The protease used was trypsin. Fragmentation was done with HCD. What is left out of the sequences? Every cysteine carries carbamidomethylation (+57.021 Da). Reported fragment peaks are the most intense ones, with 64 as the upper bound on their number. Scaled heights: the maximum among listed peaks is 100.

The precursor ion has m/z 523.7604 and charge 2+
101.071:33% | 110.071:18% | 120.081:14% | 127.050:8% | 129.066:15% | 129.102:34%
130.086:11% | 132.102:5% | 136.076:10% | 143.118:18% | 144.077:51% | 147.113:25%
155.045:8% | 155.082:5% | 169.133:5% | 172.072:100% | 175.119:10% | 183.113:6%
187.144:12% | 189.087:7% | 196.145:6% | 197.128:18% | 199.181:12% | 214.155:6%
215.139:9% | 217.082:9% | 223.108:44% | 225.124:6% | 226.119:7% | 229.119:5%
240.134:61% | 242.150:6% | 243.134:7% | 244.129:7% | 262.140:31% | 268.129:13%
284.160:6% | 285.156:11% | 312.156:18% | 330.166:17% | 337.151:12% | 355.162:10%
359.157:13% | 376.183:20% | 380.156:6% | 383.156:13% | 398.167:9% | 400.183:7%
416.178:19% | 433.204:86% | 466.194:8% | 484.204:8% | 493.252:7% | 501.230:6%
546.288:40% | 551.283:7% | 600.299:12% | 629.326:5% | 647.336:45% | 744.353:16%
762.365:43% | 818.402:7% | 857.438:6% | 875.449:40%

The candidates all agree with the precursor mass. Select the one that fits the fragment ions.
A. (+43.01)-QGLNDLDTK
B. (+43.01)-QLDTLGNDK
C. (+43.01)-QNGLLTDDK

Answer: B, (+43.01)-QLDTLGNDK.

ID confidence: near certain, 99%
Fragment assignments: y1 = 147.113, y2 = 262.140, y3 = 376.183, y4 = 433.204, y5 = 546.288, y6 = 647.336, y7 = 762.365, y8 = 875.449, b1 = 172.072, b2 = 285.156, b3 = 400.183, b4 = 501.230, y1-H2O = 129.102, y1-NH3 = 130.086, y2-H2O = 244.129, y3-NH3 = 359.157, y4-NH3 = 416.178, y6-H2O = 629.326, y7-H2O = 744.353, y8-H2O = 857.438, b2-NH3 = 268.129, b3-NH3 = 383.156, b4-NH3 = 484.204, a1 = 144.077, internal-TL-CO = 187.144, internal-DT-CO = 189.087, internal-TL-H2O = 197.128, internal-TL = 215.139, internal-DT = 217.082, internal-LD = 229.119, internal-LDT-H2O = 312.156, internal-LDT = 330.166, imm. Q = 101.071